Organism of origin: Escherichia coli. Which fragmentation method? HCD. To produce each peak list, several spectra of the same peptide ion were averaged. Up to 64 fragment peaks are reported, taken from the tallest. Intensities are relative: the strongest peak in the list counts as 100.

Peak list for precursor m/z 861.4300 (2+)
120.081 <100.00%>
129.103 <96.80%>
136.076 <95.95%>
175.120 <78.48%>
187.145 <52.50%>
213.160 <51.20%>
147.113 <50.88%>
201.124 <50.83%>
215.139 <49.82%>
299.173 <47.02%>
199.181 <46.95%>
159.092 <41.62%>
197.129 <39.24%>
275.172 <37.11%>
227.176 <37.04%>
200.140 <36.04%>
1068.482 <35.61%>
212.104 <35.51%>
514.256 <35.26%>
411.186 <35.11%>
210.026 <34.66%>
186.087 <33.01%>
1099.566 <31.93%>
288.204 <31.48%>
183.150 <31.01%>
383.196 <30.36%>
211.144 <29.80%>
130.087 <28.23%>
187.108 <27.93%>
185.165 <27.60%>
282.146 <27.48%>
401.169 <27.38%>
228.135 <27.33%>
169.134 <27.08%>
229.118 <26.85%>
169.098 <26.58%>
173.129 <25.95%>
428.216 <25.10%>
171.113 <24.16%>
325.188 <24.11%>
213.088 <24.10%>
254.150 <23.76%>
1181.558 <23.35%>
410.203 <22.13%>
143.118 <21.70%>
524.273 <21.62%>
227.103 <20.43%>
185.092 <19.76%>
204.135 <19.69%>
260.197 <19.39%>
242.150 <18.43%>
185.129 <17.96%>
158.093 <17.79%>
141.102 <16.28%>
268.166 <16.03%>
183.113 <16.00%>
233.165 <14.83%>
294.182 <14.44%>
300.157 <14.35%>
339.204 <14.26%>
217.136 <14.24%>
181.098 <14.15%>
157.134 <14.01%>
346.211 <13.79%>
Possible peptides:
* QGLEIISQC(cam)FAEAKQ [high, 99%]
Theoretical neutral mass: 1720.8454 Da
Backbone bonds with an ion: 7 of 14
Fragment annotation:
120.081 <100.00%> immonium F
129.103 <96.80%> unassigned
136.076 <95.95%> unassigned
175.120 <78.48%> unassigned
187.145 <52.50%> unassigned
213.160 <51.20%> unassigned
147.113 <50.88%> unassigned
201.124 <50.83%> unassigned
215.139 <49.82%> unassigned
299.173 <47.02%> b3
199.181 <46.95%> unassigned
159.092 <41.62%> unassigned
197.129 <39.24%> unassigned
275.172 <37.11%> y2
227.176 <37.04%> unassigned
200.140 <36.04%> unassigned
1068.482 <35.61%> y9
212.104 <35.51%> unassigned
514.256 <35.26%> unassigned
411.186 <35.11%> b4-NH3
210.026 <34.66%> unassigned
186.087 <33.01%> b2
1099.566 <31.93%> unassigned
288.204 <31.48%> unassigned
183.150 <31.01%> unassigned
383.196 <30.36%> unassigned
211.144 <29.80%> unassigned
130.087 <28.23%> unassigned
187.108 <27.93%> unassigned
185.165 <27.60%> unassigned
282.146 <27.48%> b3-NH3
401.169 <27.38%> unassigned
228.135 <27.33%> unassigned
169.134 <27.08%> unassigned
229.118 <26.85%> unassigned
169.098 <26.58%> unassigned
173.129 <25.95%> unassigned
428.216 <25.10%> b4
171.113 <24.16%> unassigned
325.188 <24.11%> unassigned
213.088 <24.10%> unassigned
254.150 <23.76%> unassigned
1181.558 <23.35%> y10
410.203 <22.13%> b4-H2O
143.118 <21.70%> unassigned
524.273 <21.62%> b5-NH3
227.103 <20.43%> unassigned
185.092 <19.76%> unassigned
204.135 <19.69%> unassigned
260.197 <19.39%> unassigned
242.150 <18.43%> unassigned
185.129 <17.96%> unassigned
158.093 <17.79%> a2
141.102 <16.28%> unassigned
268.166 <16.03%> unassigned
183.113 <16.00%> unassigned
233.165 <14.83%> unassigned
294.182 <14.44%> unassigned
300.157 <14.35%> int(GLE)
339.204 <14.26%> unassigned
217.136 <14.24%> unassigned
181.098 <14.15%> unassigned
157.134 <14.01%> unassigned
346.211 <13.79%> y3